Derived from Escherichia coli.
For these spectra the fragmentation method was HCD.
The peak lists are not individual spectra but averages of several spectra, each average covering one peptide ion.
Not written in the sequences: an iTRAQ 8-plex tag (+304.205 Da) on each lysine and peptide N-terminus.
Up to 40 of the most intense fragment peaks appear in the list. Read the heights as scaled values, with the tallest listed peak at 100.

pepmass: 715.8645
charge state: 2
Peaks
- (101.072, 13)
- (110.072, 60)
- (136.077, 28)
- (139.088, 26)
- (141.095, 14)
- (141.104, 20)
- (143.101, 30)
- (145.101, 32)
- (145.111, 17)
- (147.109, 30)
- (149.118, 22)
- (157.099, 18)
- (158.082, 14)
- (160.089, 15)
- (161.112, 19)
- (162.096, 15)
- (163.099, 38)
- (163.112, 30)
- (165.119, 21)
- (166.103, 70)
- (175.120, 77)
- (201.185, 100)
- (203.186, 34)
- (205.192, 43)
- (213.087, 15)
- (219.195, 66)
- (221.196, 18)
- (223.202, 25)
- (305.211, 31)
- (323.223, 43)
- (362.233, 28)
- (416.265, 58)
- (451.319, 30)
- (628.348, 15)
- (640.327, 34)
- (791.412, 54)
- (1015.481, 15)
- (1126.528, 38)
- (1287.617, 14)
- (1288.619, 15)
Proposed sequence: GYDYPDIQR (prob. 99%)
Monoisotopic mass: 1429.7144 Da
Bonds covered: 5 of 8
Protein: Cytidine deaminase (cdd, P0ABF6)
Taxon: Escherichia coli
Annotated peaks:
y1 175.120
y3 416.265
y5 628.348
y6 791.412
b1 362.233
b3 640.327
b6 1015.481
imm. Q 101.072
imm. Y 136.077
tag ion 305.211